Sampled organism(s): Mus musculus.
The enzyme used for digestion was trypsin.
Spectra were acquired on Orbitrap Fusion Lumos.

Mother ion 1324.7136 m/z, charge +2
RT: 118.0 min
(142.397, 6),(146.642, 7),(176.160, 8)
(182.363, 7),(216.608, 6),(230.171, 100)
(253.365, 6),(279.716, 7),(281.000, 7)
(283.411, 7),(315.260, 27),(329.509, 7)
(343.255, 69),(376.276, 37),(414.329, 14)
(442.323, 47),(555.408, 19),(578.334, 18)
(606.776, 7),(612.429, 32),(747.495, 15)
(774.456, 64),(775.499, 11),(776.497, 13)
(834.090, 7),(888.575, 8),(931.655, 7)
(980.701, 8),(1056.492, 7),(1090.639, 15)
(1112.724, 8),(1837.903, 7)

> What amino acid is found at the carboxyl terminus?
It is lysine (K).

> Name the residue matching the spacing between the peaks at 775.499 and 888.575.
A residue mass of 113.084, that of leucine or isoleucine (L/I), matches the observed gap of 113.076.

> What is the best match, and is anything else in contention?
1. (tmt)-LVLGYLSDPSEDLQDPVSDK(tmt) - 99%

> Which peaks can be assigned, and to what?
whole tag 230.17
b1 343.26
y5 774.46
b2 442.32
y1 376.28
b4 612.43
a1 315.26
b3 555.41
y3 578.33
a5 747.50
b8 1090.64
a2 414.33
b5 775.50
b6 888.58